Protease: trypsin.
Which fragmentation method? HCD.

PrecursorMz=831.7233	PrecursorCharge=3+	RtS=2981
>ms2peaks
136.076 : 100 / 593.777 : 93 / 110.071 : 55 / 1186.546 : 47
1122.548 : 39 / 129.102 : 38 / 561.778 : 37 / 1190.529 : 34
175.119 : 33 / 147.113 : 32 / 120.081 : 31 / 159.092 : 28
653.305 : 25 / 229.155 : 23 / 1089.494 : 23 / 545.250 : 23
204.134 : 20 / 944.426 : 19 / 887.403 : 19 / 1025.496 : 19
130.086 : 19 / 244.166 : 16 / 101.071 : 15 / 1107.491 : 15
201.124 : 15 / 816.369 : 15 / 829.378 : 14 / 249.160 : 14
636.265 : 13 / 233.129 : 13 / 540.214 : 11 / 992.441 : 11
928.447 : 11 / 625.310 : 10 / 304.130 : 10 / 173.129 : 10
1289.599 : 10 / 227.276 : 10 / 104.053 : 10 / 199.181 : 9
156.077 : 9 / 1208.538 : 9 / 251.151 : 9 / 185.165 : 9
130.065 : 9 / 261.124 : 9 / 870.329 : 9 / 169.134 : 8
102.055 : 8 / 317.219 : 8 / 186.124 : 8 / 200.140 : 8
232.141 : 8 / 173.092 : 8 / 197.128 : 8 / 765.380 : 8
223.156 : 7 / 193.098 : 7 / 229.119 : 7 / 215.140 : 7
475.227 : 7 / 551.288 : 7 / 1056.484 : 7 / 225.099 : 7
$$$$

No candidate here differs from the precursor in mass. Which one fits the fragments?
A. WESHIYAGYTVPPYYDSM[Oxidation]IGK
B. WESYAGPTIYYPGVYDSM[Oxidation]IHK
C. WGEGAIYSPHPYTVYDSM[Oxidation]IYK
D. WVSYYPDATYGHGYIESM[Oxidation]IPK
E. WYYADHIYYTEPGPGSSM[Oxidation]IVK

Option A. b and y ion matches: 16 for A, 2 for B, 1 for C, 3 for D and 1 for E.

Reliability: 0.99
Fragment ions: 136.076 [Y immonium]; 593.777 [y10 2+]; 110.071 [H immonium]; 1186.546 [y10]; 1122.548 [y10-CH4SO]; 129.102 [y1-H2O]; 561.778 [y10-CH4SO 2+]; 1190.529 [b10-H2O]; 147.113 [y1]; 159.092 [W immonium]; 653.305 [b5]; 1089.494 [y9]; 545.250 [y9 2+]; 204.134 [y2]; 944.426 [b8]; 887.403 [b7]; 1025.496 [y9-CH4SO]; 130.086 [y1-NH3]; 1107.491 [b9]; 201.124 [TV internal]; 816.369 [b6]; 829.378 [y7]; 636.265 [PPYYD internal]; 233.129 [PY-CO internal]; 992.441 [y8]; 928.447 [y8-CH4SO]; 625.310 [a5]; 173.129 [TV-CO internal]; 1289.599 [b11-H2O]; 104.053 [M immonium]; 1208.538 [b10]; 251.151 [HI internal]; 261.124 [PY internal]; 169.134 [VP-CO internal]; 102.055 [E immonium]; 317.219 [y3]; 186.124 [y2-H2O]; 197.128 [VP internal]; 765.380 [y7-CH4SO]; 223.156 [HI-CO internal]; 551.288 [y5]; 225.099 [SH internal]